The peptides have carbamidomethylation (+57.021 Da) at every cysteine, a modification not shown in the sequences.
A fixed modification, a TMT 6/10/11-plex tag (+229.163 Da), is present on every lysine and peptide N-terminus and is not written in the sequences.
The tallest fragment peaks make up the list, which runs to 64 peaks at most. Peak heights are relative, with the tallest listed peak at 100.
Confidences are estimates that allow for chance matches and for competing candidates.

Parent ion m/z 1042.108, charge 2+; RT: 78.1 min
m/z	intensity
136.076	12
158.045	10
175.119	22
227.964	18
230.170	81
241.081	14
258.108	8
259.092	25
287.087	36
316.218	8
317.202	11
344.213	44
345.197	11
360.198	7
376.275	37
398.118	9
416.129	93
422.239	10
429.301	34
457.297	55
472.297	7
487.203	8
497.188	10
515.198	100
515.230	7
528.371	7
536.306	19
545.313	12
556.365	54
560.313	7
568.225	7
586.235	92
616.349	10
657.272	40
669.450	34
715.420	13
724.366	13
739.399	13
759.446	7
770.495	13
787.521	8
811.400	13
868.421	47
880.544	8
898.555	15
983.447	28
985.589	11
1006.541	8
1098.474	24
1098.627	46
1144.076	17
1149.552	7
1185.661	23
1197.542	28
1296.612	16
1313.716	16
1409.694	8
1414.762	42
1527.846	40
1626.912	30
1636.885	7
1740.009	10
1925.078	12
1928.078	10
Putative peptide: NIVLTQSPASLAVSLGQR
ID confidence: 99%
Not ruled out: none
Explained intensity: 41%
Bonds covered: 10 of 17
Measured neutral mass: 2082.201 Da
Order taken from the database: P8-V13, S14-L15, G16-Q17
Peak annotations:
230.17: cleaved tag
457.30: b2
556.37: b3
1098.63: y11
344.21: b1
1414.76: y14
1527.85: y15
429.30: a2
669.45: b4
1626.91: y16
1185.66: y12
175.12: y1
1313.72: y13
898.56: b6
770.50: b5
985.59: b7
1740.01: y17
316.22: a1
880.54: b6-H2O
560.31: y5
360.20: y3
528.37: a3

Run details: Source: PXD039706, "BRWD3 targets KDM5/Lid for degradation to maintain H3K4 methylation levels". Sampled organism(s): Drosophila melanogaster. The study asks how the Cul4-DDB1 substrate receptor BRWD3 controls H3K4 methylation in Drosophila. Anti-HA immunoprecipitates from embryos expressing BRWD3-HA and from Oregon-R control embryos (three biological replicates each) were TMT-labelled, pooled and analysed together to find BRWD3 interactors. Conditions of this sample: material: embryos; time: 18-24 h after egg laying; extract: anti-HA immunoprecipitation; mixed conditions: BRWD3-HA IP and Oregon-R control IP, 3 replicates each. Digested with trypsin. Mass spectrometer: Orbitrap Fusion. Fragmentation method: HCD.